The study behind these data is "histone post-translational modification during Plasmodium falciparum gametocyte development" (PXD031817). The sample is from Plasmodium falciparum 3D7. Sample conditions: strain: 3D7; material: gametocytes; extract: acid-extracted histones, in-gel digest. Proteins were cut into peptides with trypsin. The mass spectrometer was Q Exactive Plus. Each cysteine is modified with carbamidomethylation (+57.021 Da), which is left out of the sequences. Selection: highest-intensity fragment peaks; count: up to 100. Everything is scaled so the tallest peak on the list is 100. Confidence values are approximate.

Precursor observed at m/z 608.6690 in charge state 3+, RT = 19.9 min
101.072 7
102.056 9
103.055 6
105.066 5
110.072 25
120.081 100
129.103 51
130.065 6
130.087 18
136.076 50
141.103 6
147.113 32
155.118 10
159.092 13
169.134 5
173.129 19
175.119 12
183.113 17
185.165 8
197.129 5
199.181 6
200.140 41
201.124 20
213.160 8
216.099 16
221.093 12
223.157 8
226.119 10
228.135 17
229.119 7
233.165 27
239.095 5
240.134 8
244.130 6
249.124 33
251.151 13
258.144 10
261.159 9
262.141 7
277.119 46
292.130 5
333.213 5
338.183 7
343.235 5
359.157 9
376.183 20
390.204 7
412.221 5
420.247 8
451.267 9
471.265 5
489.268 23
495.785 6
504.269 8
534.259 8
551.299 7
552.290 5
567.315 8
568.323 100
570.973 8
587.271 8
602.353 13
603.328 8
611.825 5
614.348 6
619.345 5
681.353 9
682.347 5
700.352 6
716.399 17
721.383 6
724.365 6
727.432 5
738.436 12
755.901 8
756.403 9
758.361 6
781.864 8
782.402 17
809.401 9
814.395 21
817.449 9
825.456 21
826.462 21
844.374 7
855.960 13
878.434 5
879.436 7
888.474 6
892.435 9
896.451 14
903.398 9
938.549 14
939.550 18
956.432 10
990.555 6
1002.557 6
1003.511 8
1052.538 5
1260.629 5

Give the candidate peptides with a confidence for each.
ISLHLKEDATNLLNDK (prob. 0.99)

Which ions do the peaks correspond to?
102.056: imm. E; 110.072: imm. H; 129.103: y1-H2O; 130.087: y1-NH3; 147.113: y1; 173.129: a2; 183.113: b2-H2O; 201.124: b2; 244.130: y2-H2O; 262.141: y2; 338.183: SLH internal; 359.157: y3-NH3; 376.183: y3; 451.267: b4; 471.265: y4-H2O; 489.268: y4; 504.269: y13+++; 570.973: y15+++; 602.353: y5; 611.825: b11++; 716.399: y6; 755.901: y13++; 756.403: y13++ isotope; 817.449: y7; 855.960: y15++; 888.474: y8; 1003.511: y9; 1260.629: y11